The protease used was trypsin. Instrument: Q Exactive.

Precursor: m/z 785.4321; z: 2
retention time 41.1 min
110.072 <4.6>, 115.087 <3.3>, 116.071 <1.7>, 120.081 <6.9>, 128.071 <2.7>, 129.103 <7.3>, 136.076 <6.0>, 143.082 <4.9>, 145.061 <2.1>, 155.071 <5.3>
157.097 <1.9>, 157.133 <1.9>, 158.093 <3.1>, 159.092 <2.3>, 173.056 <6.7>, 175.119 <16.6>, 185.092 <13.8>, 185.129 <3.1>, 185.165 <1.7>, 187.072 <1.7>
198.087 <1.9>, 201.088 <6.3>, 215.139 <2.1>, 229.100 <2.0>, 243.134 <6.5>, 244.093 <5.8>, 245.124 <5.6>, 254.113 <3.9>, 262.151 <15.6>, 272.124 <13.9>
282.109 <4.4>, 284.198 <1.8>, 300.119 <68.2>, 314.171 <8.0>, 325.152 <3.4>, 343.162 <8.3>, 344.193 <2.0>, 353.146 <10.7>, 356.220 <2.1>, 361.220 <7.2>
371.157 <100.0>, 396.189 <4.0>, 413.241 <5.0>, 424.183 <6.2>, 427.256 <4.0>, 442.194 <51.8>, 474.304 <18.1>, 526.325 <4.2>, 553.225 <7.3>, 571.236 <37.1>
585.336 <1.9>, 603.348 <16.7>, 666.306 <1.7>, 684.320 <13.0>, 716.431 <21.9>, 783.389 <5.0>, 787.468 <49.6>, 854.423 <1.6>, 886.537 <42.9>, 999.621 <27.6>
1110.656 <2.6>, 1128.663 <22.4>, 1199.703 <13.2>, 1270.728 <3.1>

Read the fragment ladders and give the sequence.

Neutral precursor mass: 1568.850 Da, from m/z 785.4321 at charge 2+.

y ladder, starting at 19.018 for water plus a proton, read from the C-terminus:
y1 175.119: +156.101 = R
y2 262.151: +87.032 = S
y3 361.220: +99.069 = V
y4 474.304: +113.084 = L/I
y5 603.348: +129.044 = E
y6 716.431: +113.083 = L/I
y7 787.468: +71.037 = A
y8 886.537: +99.069 = V
y9 999.621: +113.084 = L/I
y10 1128.663: +129.042 = E
y11 1199.703: +71.040 = A
y12 1270.728: +71.025 = A
From: last y ion; to: whole peptide (MH+); difference: 299.13 = an open gap

The b series goes from the N-terminus, and its starting value is a proton (1.007):
b1 128.071: +127.064 = V with the terminal +27.99
b2 185.092: +57.021 = G
b3 300.119: +115.027 = D
b4 371.157: +71.038 = A
b5 442.194: +71.037 = A
b6 571.236: +129.042 = E
b7 684.320: +113.084 = L/I
b8 783.389: +99.069 = V
b9 854.423: +71.034 = A

Spectrum assigned to [+27.9949]-VGDAAELVAIELVSR (calc. 1568.841 Da). Caveat: nothing in these steps tells L from I.

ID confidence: 90%
Annotated peaks: 371.157 b4, 300.119 b3, 442.194 b5, 787.468 y7, 886.537 y8, 571.236 b6, 999.621 y9, 1128.663 y10, 716.431 y6, 474.304 y4, 603.348 y5, 175.119 y1, 262.151 y2, 272.124 a3, 185.092 b2, 1199.703 y11, 684.320 b7, 353.146 b4-H2O, 343.162 a4, 314.171 int AEL, 553.225 b6-H2O, 361.220 y3, 173.056 int GD, 243.134 int EL, 201.088 int AE, 424.183 b5-H2O, 244.093 int GDA, 245.124 y2-NH3, 413.241 int AELV, 783.389 b8, 143.082 int AA, 282.109 b3-H2O, 427.256 int AIEL, 115.087 int AA-CO, 185.129 int AI, 158.093 y1-NH3, 1270.728 y12, 128.071 b1, 1110.656 y10-H2O, 145.061 int GD-CO, 356.220 int IEL, 215.139 int EL-CO, 344.193 y3-NH3, 157.097 a2, 157.133 int AI-CO, 585.336 y5-H2O, 284.198 int LVA, 187.072 int DA, 666.306 b7-H2O, 854.423 b9